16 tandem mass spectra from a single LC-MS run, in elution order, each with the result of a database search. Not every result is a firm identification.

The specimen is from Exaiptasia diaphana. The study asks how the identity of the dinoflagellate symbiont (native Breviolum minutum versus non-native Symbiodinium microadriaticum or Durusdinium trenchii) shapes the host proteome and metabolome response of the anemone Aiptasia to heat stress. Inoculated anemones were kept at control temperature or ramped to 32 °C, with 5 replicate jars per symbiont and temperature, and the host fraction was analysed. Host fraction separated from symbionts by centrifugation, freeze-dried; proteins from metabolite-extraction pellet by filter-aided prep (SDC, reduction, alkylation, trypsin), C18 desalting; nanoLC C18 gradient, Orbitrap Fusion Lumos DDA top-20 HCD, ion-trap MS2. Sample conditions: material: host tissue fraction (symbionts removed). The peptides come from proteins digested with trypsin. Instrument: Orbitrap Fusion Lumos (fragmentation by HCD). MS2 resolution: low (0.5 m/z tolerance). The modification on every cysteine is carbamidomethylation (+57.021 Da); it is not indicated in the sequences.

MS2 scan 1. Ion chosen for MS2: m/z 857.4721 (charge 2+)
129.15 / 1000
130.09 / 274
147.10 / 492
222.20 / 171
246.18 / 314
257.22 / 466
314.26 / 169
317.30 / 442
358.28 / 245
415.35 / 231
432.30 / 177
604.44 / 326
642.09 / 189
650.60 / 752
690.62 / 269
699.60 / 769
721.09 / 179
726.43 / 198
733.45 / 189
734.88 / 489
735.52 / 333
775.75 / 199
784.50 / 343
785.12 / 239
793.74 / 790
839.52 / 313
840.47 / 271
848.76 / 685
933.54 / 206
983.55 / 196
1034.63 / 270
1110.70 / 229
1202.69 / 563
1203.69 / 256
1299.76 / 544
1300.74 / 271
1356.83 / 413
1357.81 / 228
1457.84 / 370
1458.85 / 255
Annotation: y1-H2O = 129.15, y1 = 147.10, y2 = 246.18, b2 = 257.22, y3 = 317.30, b3 = 358.28, b4 = 415.35, y4 = 432.30, y6 = 604.44, y13^2 = 650.60, b14-H2O^2 = 690.62, b14^2 = 699.60, y7 = 733.45, b15^2 = 734.88, b16^2 or y16-H2O^2 = 784.50, y16^2 = 793.74, prec-H2O^2 = 848.76, y9 = 933.54, y10 = 1034.63, b11 = 1110.70, y12 = 1202.69, y12 isotope = 1203.69, y13 = 1299.76, y13 isotope = 1300.74, y14 = 1356.83, y14 isotope = 1357.81, y15 = 1457.84, y15 isotope = 1458.85
Assignment: KKTGPPATSLETADAVK, almost certain, 99%
Matched intensity: 81%; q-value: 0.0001; Taxon: Exaiptasia diaphana

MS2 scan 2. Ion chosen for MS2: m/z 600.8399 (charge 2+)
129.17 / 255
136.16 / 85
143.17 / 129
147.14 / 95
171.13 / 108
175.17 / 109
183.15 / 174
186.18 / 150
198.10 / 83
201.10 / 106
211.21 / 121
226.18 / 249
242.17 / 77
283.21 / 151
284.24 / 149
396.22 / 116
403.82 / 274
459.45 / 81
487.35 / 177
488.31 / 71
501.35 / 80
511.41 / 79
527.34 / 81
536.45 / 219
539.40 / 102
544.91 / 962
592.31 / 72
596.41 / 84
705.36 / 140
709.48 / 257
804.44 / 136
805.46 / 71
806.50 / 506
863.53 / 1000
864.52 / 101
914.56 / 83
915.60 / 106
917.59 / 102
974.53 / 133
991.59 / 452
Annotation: y1-H2O = 129.17, immonium Y = 136.16, a2 = 143.17, y1 = 147.14, b2 = 171.13, b3 = 284.24, y9^2 = 459.45, y5 = 511.41, y7 = 705.36, y8 = 804.44, y8 isotope = 805.46, y9 = 917.59
Assignment: AVILVGHGGYSK, highly likely, 90%
Matched intensity: 19%; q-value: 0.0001; Taxon: Exaiptasia diaphana

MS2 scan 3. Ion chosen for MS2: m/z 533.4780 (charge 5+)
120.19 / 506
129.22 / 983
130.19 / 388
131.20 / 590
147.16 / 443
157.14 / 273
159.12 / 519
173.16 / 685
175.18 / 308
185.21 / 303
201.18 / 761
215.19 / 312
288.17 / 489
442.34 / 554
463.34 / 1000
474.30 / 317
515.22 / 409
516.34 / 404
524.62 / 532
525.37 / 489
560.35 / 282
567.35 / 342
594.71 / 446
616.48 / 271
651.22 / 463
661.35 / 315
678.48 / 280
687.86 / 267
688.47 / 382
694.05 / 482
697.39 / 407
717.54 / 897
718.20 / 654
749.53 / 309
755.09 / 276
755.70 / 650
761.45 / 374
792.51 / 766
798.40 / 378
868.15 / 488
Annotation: y1-H2O = 129.22, y1 = 147.16, a2 = 173.16, b2 = 201.18, y5 = 560.35, y18-H2O^3 = 687.86, y18^3 or y12-H2O^2 = 694.05, y6 = 697.39, y19^3 = 717.54, y20^3 = 755.09, y21^3 = 798.40, y15^2 = 868.15
Assignment: LSAELAESKTDNTKLDHLHAENVK, highly likely, 90%
Matched intensity: 33%; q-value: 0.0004; Taxon: Exaiptasia diaphana

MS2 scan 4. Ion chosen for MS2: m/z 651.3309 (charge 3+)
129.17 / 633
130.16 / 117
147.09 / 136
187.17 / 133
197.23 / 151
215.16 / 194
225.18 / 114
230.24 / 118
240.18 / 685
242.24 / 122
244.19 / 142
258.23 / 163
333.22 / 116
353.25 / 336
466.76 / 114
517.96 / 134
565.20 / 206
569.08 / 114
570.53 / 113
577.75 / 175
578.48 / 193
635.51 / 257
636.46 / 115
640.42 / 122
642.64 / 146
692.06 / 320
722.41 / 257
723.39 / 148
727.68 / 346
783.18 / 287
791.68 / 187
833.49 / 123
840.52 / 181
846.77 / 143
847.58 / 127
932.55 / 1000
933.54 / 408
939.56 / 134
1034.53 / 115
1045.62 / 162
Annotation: y1-H2O = 129.17, y1 = 147.09, a2 = 215.16, b2-H2O = 225.18, b3-H2O = 353.25, y10^2 = 577.75, y11^2 = 635.51, y5 = 640.42, y12^2 = 692.06, y13^2 = 727.68, y14^2 = 791.68, y7 = 840.52, y8 = 939.56
Assignment: ELQQALDSQVAEHAERK, almost certain, 99%
Matched intensity: 36%; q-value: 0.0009; Taxon: Exaiptasia diaphana

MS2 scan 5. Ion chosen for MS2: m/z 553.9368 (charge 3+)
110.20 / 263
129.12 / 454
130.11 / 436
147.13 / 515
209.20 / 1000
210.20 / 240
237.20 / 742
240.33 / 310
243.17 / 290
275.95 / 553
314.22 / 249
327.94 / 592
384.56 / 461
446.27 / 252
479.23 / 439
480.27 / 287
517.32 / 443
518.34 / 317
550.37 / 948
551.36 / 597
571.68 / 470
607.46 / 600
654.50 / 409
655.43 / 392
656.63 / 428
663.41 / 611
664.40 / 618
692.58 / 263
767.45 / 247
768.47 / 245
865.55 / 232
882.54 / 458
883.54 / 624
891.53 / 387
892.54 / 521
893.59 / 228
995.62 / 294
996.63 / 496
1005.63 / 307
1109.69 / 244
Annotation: immonium H = 110.20, y1-H2O = 129.12, y1 = 147.13, b7^2 = 384.56, b7 = 767.45, y10 or b10 = 1109.69
Assignment: QDVHASELNDLGSFK, more likely than not, 70%

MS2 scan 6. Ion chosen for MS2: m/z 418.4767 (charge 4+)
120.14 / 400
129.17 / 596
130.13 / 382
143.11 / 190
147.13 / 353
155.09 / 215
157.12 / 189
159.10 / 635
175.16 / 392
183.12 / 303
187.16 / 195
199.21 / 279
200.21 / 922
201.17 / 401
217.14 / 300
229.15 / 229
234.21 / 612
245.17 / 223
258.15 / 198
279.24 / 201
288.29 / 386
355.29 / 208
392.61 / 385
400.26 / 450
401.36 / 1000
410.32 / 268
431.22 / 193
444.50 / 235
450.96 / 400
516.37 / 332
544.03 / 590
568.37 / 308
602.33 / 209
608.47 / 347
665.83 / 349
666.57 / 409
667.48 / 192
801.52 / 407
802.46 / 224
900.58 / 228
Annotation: y1-H2O = 129.17, y1 = 147.13, immonium W = 159.10, y3^2 = 175.16, a2 = 200.21, y2 = 234.21, y7^2 = 401.36, y11^3 = 444.50, y8^2 = 450.96, y9^2 = 544.03, y5 = 602.33, y10^2 = 608.47, y11^2 = 665.83, y7 = 801.52, y7 isotope = 802.46, y8 = 900.58
Assignment: NLIDEWVAKRPDSK, almost certain, 99%
Matched intensity: 52%; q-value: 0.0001; Taxon: Exaiptasia diaphana

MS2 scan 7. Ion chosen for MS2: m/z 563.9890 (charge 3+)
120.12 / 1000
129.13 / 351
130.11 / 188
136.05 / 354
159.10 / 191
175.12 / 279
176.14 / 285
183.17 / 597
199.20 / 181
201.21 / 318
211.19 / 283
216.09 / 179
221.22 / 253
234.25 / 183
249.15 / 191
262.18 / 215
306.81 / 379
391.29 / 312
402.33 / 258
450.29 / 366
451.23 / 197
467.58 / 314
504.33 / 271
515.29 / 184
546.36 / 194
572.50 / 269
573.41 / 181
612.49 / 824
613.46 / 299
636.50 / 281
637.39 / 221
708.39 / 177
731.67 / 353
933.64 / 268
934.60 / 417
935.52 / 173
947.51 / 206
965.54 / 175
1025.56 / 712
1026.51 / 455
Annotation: y1-H2O = 129.13, b2-NH3 = 183.17, y6^2 = 306.81, y4 = 402.33, b4 = 450.29, y5 = 515.29, b5-NH3 = 546.36, y6 = 612.49, y6 isotope = 613.46, b9-H2O = 947.51, b9 = 965.54
Assignment: AQHILEESGLPIIAAK, highly likely, 90%
Matched intensity: 31%; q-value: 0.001; Taxon: Exaiptasia diaphana

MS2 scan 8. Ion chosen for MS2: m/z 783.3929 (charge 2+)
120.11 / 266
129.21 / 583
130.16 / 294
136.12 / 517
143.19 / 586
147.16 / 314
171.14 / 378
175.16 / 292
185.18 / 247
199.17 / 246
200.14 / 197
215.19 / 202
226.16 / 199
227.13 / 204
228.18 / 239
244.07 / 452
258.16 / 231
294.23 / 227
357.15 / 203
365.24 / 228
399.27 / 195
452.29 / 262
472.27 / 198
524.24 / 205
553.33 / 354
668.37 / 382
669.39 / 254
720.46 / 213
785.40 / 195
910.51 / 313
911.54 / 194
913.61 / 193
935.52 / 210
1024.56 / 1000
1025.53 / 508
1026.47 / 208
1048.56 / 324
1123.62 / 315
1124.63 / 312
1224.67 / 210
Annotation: immonium F = 120.11, y1-H2O = 129.21, a2 = 143.19, y1 = 147.16, b2 = 171.14, b3 = 228.18, y2 = 294.23, y3 = 365.24, y4 = 452.29, b6-H2O = 524.24, y5 = 553.33, y6 = 668.37, b8 = 785.40, y8 = 910.51, y8 isotope = 911.54, y9 = 1024.56, y9 isotope = 1025.53, y10 = 1123.62, y11 = 1224.67
Assignment: GLGNTVNEIDTSAFK, almost certain, 99%
Matched intensity: 56%; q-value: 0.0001; Taxon: Exaiptasia diaphana

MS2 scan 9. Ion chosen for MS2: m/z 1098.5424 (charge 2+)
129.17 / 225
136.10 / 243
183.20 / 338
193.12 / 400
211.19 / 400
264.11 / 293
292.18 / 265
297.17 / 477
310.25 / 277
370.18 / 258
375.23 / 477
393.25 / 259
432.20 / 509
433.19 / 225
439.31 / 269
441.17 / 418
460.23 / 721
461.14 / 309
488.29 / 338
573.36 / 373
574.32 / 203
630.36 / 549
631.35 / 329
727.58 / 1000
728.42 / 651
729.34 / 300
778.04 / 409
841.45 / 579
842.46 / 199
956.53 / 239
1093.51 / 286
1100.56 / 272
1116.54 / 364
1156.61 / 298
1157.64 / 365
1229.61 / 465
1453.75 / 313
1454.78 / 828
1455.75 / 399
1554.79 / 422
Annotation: immonium Y = 136.10, b2 = 183.20, b3 = 297.17, b4 = 460.23, b4 isotope = 461.14, b5 = 573.36, y4 or b6 = 630.36, y12^2 or y5 = 727.58, y9 = 1156.61, y12 = 1453.75
Assignment: [Gln->pyro-Glu]-QANYLGLPAEGPFKPEYYR, highly likely, 90%
Matched intensity: 30%; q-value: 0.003; Taxon: Exaiptasia diaphana

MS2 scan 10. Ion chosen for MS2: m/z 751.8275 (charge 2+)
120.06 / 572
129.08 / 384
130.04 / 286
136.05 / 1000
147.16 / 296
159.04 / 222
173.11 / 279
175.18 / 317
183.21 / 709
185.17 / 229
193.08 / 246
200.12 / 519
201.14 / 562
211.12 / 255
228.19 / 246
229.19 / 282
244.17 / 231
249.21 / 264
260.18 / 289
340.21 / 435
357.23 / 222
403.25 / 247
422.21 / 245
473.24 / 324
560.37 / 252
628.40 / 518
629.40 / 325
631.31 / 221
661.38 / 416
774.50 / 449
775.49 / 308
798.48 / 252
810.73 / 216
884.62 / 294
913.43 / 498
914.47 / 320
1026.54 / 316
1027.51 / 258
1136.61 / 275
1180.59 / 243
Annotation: immonium F = 120.06, y1-H2O = 129.08, y1 = 147.16, b2 = 173.11, b3 or y2 = 260.18, y6 = 798.48, y7 = 913.43, y7 isotope = 914.47, y8 = 1026.54, y8 isotope = 1027.51
Assignment: DGSGCIDFDEFLK, almost certain, 99%
Matched intensity: 25%; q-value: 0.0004; Taxon: Exaiptasia diaphana

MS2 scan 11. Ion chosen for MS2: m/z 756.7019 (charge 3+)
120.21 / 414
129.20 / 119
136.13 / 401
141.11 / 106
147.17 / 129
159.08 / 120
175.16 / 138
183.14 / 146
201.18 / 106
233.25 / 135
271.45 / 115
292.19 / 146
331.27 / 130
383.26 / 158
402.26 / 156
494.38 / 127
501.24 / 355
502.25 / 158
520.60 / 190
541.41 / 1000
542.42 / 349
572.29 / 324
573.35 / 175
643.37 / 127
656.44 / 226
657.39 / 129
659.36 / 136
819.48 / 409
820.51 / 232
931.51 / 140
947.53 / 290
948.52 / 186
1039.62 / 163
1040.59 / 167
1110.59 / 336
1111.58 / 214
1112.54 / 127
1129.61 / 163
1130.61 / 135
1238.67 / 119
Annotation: immonium F = 120.21, immonium Y = 136.13, b2-H2O = 141.11, b2 = 159.08, y1 = 175.16, y5^2 = 271.45, y3 = 331.27, y5 = 541.41, y5 isotope = 542.42, y6 = 656.44, y7 = 819.48, y7 isotope = 820.51, b9 = 931.51, y8 = 947.53, y8 isotope = 948.52, y9 = 1110.59, y9 isotope = 1111.58, y10 = 1238.67
Assignment: GTNPLGDFEVQYQYDPIGVR, almost certain, 99%
Matched intensity: 58%; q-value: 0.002

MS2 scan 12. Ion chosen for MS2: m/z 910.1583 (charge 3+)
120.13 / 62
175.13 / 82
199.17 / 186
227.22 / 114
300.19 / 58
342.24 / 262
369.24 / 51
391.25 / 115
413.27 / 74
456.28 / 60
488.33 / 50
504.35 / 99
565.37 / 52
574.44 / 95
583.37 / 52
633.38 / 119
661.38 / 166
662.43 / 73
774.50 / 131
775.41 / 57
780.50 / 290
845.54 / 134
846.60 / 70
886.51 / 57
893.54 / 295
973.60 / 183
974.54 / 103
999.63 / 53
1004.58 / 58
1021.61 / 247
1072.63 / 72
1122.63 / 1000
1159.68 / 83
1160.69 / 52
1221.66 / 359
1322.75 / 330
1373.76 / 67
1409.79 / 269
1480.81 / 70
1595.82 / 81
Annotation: immonium F = 120.13, y1 = 175.13, y3-NH3 = 342.24, b5 = 488.33, y6 = 574.44, y7 = 661.38, y8 = 774.50, y8 isotope = 775.41, y9 = 845.54, y9 isotope = 846.60, b9 = 886.51, y10 = 973.60, y10 isotope = 974.54, b10 = 999.63, y11 = 1072.63, y12 = 1159.68, y12 isotope = 1160.69, b15-H2O = 1480.81
Assignment: LAFGVDSPVITNGLNASVQAISGTGALR, highly likely, 90%
Matched intensity: 31%; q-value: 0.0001; Taxon: Exaiptasia diaphana

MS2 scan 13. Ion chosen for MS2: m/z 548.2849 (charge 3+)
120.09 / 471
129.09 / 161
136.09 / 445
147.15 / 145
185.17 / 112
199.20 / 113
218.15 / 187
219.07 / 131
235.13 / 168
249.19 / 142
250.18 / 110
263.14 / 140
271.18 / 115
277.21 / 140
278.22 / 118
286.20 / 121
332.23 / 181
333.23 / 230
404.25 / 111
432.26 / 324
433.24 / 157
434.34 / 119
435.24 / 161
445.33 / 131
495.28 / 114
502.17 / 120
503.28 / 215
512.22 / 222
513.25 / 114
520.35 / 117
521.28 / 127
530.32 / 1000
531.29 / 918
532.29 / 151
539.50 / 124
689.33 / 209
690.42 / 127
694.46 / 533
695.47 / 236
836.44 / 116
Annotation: immonium F = 120.09, y1-H2O = 129.09, immonium Y = 136.09, y1 = 147.15, y2 = 218.15, b3 = 332.23, y3 = 333.23, y7^2 = 404.25, y4 = 432.26, b4 = 445.33, y5 = 531.29, y5 isotope = 532.29, b6 = 689.33, y6 = 694.46, y6 isotope = 695.47, b7 = 836.44
Assignment: M[Oxidation]ALLEDFLYVVDAK, almost certain, 99%
Matched intensity: 52%; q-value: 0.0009; Taxon: Exaiptasia diaphana

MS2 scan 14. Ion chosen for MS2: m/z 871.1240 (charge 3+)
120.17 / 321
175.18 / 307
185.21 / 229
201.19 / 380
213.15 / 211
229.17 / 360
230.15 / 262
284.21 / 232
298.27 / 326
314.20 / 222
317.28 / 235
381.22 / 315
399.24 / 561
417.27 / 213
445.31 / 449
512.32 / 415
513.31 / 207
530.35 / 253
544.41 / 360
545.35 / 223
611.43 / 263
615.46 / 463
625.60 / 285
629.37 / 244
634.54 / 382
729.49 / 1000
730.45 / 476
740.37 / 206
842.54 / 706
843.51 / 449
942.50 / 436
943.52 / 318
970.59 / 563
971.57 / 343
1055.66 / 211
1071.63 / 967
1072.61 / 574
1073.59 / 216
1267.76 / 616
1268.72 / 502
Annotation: y1 = 175.18, a2 = 201.19, b2 = 229.17, y3 = 317.28, b4-H2O = 399.24, b4 = 417.27, y4 = 445.31, b5-H2O = 512.32, b5 = 530.35, y5 = 544.41, b6-H2O = 611.43, y6 or b12^2 = 615.46, y12-H2O^2 = 625.60, b6 = 629.37, y12^2 = 634.54, y7 = 729.49, y7 isotope = 730.45, y8 = 842.54, y8 isotope = 843.51, y9 = 970.59, y9 isotope = 971.57, y10 = 1071.63, y10 isotope = 1072.61, y12 = 1267.76, y12 isotope = 1268.72
Assignment: DLSTIVLEAASEDPVTQLNAVQAAR, almost certain, 99%
Matched intensity: 74%; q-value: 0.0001; Taxon: Exaiptasia diaphana

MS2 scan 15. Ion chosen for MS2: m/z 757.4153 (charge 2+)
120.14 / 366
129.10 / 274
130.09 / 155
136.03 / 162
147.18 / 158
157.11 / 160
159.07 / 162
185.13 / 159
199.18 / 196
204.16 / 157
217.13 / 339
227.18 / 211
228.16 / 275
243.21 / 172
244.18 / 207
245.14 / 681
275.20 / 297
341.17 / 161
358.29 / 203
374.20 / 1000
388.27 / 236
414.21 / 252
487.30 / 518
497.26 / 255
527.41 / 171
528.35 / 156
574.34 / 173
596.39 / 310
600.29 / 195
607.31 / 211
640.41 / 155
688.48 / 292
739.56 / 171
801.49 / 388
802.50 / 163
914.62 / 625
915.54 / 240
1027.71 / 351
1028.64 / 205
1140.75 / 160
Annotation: y1 = 147.18, immonium W = 159.07, y2 = 204.16, a2 = 217.13, b2-H2O = 227.18, b2 = 245.14, y3 = 275.20, b3 = 374.20, y4 = 388.27, b4 = 487.30, y5 = 574.34, b5 = 600.29, y6 = 688.48, y7 = 801.49, y7 isotope = 802.50, y8 = 914.62, y8 isotope = 915.54, y9 = 1027.71, y9 isotope = 1028.64, y10 = 1140.75
Assignment: DEELILLNWLAGK, almost certain, 99%
Matched intensity: 61%; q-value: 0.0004; Taxon: Exaiptasia diaphana

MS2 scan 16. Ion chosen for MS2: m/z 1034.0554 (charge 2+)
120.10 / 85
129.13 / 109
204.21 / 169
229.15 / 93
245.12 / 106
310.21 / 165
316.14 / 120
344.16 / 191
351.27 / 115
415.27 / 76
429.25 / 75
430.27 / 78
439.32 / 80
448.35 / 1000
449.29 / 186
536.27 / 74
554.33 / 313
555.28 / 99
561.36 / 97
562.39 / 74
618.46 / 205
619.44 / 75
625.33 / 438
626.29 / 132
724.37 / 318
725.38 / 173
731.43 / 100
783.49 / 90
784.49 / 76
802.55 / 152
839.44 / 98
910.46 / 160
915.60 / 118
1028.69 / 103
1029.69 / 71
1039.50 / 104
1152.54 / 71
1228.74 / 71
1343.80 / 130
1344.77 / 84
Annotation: immonium F = 120.10, y1-H2O = 129.13, y2 = 204.21, b3 = 310.21, y3 = 351.27, y4-H2O = 430.27, b4 = 439.32, y4 = 448.35, y4 isotope = 449.29, b5-H2O = 536.27, b5 = 554.33, b5 isotope = 555.28, y5 = 561.36, y6 = 618.46, y6 isotope = 619.44, b6 = 625.33, b6 isotope = 626.29, b7 = 724.37, b7 isotope = 725.38, y7 = 731.43, y8 = 802.55, b8 = 839.44, b9 = 910.46, y9 = 915.60, y10 = 1028.69, y10 isotope = 1029.69, b10 = 1039.50, b11 = 1152.54, y12 = 1228.74, y13 = 1343.80, y13 isotope = 1344.77
Assignment: [Gln->pyro-Glu]-QVVEDAVDAEIIALGIPFGK, almost certain, 99%
Matched intensity: 85%; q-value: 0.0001; Taxon: Exaiptasia diaphana